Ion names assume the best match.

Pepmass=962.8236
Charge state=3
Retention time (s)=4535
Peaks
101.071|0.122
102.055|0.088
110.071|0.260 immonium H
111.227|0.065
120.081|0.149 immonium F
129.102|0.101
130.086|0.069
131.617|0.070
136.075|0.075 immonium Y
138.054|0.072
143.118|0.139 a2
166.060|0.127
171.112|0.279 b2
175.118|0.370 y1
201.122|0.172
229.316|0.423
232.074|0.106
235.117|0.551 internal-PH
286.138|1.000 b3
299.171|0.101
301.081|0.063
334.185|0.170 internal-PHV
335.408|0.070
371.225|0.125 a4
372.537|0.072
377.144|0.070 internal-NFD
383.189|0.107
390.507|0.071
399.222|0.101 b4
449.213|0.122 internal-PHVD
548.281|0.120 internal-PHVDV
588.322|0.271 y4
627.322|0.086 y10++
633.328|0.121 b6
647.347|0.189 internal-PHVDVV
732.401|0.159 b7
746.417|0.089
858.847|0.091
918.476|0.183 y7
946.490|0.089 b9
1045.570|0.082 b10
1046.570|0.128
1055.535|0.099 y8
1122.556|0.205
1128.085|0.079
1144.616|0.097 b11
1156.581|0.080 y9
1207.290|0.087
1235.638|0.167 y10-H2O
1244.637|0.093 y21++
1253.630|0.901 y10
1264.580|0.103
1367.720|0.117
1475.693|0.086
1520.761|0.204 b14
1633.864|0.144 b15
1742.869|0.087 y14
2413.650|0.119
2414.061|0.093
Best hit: GLDIPHVDVVVNFDIPTHSKDYIHR
Estimated confidence: probable
Could also be: -
Modifications: none
Bonds covered: 15 of 24
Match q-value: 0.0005
Taxon: Homo sapiens
Order not shown by the fragments: G1-L2, P5-H6, D8-V9, N12-D14, S19-D21, Y22-H24

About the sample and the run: The sample derives from Homo sapiens. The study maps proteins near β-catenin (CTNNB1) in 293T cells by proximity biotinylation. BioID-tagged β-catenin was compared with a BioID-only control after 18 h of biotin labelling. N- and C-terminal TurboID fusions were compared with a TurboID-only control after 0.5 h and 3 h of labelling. Sample details: strain: HEK293T; material: cells, streptavidin pull-down of biotinylated proteins; treatment: biotin; dose: 500 µM biotin; time: 3 h biotin labelling; medium: DMEM with 10% fetal bovine serum. Cleavage enzyme: trypsin. The spectra come from LTQ Orbitrap Velos, and fragmentation was by HCD.